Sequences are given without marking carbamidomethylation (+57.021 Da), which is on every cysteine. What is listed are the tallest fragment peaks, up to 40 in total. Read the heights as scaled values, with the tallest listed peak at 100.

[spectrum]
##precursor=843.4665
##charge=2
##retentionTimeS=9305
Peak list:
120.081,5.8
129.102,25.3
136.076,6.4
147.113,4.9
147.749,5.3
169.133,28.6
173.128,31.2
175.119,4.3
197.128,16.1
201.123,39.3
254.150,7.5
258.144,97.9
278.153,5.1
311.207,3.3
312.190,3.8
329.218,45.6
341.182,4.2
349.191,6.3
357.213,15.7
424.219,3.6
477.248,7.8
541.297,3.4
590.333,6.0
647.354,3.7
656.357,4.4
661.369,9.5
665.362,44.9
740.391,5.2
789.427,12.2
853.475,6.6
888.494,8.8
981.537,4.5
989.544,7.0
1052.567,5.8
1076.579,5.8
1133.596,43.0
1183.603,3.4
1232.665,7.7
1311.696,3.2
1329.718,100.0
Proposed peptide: SLGVPVGSTVQAIQAMK - very high, 99%
Elemental formula: C73H128N20O23S | Monoisotopic mass: 1684.9182 Da | Precursor mass error: +0.2 ppm | Bonds covered: 15 of 16 | Neutral mass: 1684.918 Da
Assignments: 147.113 is y1, 278.153 is y2, 349.191 is y3, 477.248 is y4, 590.333 is y5, 661.369 is y6, 789.427 is y7, 888.494 is y8, 989.544 is y9, 1076.579 is y10, 1133.596 is y11, 1232.665 is y12, 1329.718 is y13, 665.362 is y13^2, 201.123 is b2, 258.144 is b3, 357.213 is b4, 129.102 is y1-H2O, 1311.696 is y13-H2O, 656.357 is y13-H2O^2, 173.128 is a2, 329.218 is a4, 169.133 is internal VP-CO, 197.128 is internal VP, 254.150 is internal GVP, 341.182 is internal PVGS, 541.297 is internal PVGSTV

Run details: Proteolytic enzyme: trypsin. Recorded with HCD fragmentation (instrument: Q Exactive).